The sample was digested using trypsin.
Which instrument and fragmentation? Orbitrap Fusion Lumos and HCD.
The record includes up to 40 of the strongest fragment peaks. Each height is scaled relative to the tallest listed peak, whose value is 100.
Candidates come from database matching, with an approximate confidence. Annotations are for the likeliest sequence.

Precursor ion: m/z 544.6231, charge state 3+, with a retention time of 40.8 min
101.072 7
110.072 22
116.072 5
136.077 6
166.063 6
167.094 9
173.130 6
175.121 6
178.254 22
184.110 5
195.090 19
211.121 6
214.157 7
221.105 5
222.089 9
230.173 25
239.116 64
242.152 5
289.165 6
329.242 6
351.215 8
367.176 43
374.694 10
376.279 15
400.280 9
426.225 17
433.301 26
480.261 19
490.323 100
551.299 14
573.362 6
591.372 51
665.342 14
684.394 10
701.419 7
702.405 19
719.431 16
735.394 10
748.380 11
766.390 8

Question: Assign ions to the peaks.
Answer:
* 376.279 = y(1)
* 433.301 = y(2)
* 490.323 = y(3)
* 591.372 = y(4)
* 719.431 = y(5)
* 239.116 = b(2)
* 367.176 = b(3)
* 480.261 = b(4)
* 551.299 = b(5)
* 665.342 = b(6)
* 766.390 = b(7)
* 573.362 = y(4)-H2O
* 701.419 = y(5)-H2O
* 702.405 = y(5)-NH3
* 351.215 = y(5)-H2O(2+)
* 221.105 = b(2)-H2O
* 748.380 = b(7)-H2O
* 374.694 = b(7)-H2O(2+)
* 211.121 = a(2)
* 214.157 = QI-CO internal
* 242.152 = QI internal
* 101.072 = immonium Q
* 110.072 = immonium H
* 230.173 = whole tag

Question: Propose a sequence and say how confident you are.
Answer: {"THQIANTM[Oxidation]QTGGK[TMT6plex]": "high"}

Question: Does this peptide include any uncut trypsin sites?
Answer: There are none.

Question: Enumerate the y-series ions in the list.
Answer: y1, y2, y3, y4 and y5.